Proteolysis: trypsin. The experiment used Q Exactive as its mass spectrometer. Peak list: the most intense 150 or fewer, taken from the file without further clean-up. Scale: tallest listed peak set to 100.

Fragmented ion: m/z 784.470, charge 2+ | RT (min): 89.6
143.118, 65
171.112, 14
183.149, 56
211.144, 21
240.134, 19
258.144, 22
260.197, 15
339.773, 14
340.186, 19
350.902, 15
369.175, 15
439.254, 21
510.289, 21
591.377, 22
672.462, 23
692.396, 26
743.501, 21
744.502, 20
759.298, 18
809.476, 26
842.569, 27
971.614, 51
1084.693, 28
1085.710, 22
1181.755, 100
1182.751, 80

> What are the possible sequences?
GISEPLEVASIVIIK
Confidence in the match: 0.99

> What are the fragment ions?
- a2, 143.118
- b2, 171.112
- internal PL-CO, 183.149
- internal PL, 211.144
- b3-H2O, 240.134
- b3, 258.144
- y2, 260.197
- internal EPL, 340.186
- b4-H2O, 369.175
- internal PLEV, 439.254
- internal PLEVA, 510.289
- y11²⁺, 591.377
- y6, 672.462
- y7, 743.501
- y7+i, 744.502
- y8, 842.569
- y9, 971.614
- y10, 1084.693
- y11, 1181.755
- y11+i, 1182.751

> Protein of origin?
Titin (Ttn, A2ASS6), residues 32594 to 32608.

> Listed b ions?
b2 and b3.

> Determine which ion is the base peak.
m/z 1181.755 is assigned as y11, that is, the last 11 residues (PLEVASIVIIK), charge 1+.

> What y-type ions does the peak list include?
y2, y6, y7, y8, y9, y10 and y11.